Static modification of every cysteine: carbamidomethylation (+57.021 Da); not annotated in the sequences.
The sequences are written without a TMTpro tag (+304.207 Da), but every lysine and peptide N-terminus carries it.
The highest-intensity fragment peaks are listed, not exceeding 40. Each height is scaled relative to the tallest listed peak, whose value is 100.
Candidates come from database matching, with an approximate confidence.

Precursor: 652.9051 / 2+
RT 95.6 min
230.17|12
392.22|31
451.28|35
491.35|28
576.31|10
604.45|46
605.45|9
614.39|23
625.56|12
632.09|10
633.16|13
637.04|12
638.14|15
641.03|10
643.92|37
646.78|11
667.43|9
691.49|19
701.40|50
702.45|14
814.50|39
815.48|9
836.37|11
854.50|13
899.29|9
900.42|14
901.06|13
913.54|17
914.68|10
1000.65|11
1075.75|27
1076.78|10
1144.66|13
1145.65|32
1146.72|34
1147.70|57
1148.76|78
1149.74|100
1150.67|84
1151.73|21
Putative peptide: SVLEAIRGR
Posterior probability: 90%
Monoisotopic mass: 1303.7897 Da; Mass error: +4.6 ppm; Cleavages seen: 3 of 8; Protein: Serine/threonine-protein phosphatase 6 regulatory subunit 3 (PPP6R3, Q5H9R7); Protein positions: 304-312; Taxon: Homo sapiens; Stretches of unproven order: E4-R9
Ion assignments:
mz,ion
392.22,b1+
491.35,b2+
576.31,a3+
604.45,b3+
605.45,b3+ 13C
643.92,p-H2O++
701.40,y6+
702.45,y6+ 13C
814.50,y7+
815.48,y7+ 13C
913.54,y8+
914.68,y8+ 13C

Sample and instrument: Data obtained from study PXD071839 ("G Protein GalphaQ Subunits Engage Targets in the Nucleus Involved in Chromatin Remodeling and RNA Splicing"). Organism: Homo sapiens. Recorded for this sample: strain: HEK293A; material: cells; extract: streptavidin pulldown of biotinylated proteins; multiplexed conditions: Galphaq(Q209L)-TurboID, Galphaq(wild type)-TurboID, TurboID-CaaX control. Proteins were subjected to digestion with trypsin. The peptide ions were fragmented by CID; the mass spectrometer was Orbitrap Fusion. MS2 resolution: low (0.5 m/z tolerance).